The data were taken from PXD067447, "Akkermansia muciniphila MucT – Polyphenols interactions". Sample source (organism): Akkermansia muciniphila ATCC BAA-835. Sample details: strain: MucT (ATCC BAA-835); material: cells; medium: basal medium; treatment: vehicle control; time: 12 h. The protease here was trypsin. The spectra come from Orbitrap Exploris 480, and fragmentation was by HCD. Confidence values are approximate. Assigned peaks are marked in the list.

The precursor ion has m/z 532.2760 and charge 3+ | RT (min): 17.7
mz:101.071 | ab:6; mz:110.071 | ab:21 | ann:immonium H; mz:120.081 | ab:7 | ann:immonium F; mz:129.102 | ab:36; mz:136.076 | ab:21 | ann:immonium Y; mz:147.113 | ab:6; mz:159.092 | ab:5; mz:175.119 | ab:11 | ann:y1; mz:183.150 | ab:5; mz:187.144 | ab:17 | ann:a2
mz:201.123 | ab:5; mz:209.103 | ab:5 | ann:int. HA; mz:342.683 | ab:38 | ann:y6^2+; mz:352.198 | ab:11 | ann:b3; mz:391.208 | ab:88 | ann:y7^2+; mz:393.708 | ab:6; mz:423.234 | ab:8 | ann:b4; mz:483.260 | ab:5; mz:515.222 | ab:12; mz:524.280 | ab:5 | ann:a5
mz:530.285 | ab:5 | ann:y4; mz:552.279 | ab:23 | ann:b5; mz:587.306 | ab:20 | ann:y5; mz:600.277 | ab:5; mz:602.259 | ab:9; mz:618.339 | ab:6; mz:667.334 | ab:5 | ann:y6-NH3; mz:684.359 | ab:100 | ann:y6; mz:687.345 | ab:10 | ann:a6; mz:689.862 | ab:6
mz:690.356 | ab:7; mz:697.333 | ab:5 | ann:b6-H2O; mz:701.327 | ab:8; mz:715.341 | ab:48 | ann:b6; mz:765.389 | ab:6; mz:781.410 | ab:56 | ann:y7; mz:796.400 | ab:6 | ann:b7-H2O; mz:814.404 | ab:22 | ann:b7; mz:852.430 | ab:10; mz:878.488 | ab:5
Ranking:
1. ITHAEYVPPGFHAR (prob. 99%)
Mods: none | Error: +0.6 ppm | Explained intensity: 78% | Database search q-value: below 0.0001 | Source protein: tRNA pseudouridine synthase A (truA, B2UNB6) | Measured neutral mass: 1593.806 Da | Order not shown by the fragments: I1-H3, F11-A13